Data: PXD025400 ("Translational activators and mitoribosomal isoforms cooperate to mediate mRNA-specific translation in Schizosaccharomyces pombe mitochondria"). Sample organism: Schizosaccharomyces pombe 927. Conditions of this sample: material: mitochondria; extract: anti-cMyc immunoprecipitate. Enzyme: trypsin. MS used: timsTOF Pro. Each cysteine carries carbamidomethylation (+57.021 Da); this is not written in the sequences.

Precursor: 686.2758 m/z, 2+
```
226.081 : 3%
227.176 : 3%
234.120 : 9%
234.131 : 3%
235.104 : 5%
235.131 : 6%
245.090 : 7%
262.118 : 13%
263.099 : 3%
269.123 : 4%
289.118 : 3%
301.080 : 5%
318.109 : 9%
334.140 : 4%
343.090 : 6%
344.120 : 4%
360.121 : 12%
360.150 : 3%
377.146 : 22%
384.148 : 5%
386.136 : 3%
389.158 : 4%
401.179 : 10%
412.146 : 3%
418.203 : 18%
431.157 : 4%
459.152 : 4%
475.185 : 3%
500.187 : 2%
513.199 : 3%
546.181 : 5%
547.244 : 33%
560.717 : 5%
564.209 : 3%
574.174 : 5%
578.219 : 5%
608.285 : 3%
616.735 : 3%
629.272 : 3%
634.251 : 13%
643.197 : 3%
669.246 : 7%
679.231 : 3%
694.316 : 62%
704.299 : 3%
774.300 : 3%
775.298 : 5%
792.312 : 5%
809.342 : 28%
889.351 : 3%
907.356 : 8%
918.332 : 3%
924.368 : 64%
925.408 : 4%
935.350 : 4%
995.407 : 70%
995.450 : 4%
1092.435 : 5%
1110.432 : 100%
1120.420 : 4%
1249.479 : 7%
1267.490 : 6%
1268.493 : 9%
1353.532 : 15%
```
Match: NFDADDFENER
Conf.: 99%
Molecular formula: C57H78N16O24 | Calculated mass: 1370.5375 Da | Mass error: -0.3 ppm | Bonds covered: 7 of 10 | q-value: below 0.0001 | Protein: Heavy metal tolerance protein (hmt1, Q02592) | Protein positions: 459-469 | Protein's organism: Schizosaccharomyces pombe | Neutral mass: 1370.537 Da | Order not shown by the fragments: N1-F2, N9-R11
Ion assignments:
245.090 → b2-NH3
262.118 → b2
334.140 → int. FDA
360.121 → b3-NH3
377.146 → b3
401.179 → y3-NH3
418.203 → y3
431.157 → b4-NH3
546.181 → b5-NH3
547.244 → y4
694.316 → y5
792.312 → y6-NH3
809.342 → y6
924.368 → y7
995.407 → y8
1110.432 → y9